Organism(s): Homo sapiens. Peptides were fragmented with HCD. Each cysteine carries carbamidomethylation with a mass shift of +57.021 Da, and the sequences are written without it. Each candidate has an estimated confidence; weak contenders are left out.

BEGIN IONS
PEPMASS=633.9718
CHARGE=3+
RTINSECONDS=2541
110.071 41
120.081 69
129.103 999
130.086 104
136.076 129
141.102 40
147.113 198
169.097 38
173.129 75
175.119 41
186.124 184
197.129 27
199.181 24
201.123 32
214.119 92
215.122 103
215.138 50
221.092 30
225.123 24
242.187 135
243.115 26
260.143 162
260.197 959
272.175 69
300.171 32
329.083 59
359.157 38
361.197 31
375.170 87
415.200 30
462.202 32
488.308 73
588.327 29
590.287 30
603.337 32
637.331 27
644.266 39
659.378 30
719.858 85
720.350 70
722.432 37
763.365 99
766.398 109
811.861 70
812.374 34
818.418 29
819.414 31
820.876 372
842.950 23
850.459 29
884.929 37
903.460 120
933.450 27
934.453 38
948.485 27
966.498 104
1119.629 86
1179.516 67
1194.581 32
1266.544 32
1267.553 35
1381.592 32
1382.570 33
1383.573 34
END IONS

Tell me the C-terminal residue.
Lysine (K)

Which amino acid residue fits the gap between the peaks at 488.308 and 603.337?
The residue matching the gap of 115.029 is aspartate (D), residue mass 115.027.

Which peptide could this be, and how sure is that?
MKDSPFYQHYDLDLK - high, 99%

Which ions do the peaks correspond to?
y1+ (147.113); y2+ (260.197); y4+ (488.308); y5+ (603.337); y6+ (766.398); y7+ (903.460); y9+ (1194.581); y11++ (719.858); y12++ (763.365); y13++ (820.876); y14++ (884.929); y14+++ (590.287); b2+ (260.143); b3+ (375.170); b4+ (462.202); y1-H2O+ (129.103); y1-NH3+ (130.086); y2-H2O+ (242.187); y13-NH3++ (812.374); b2-NH3+ (243.115); Imm-H (110.071); Imm-F (120.081); Imm-Y (136.076)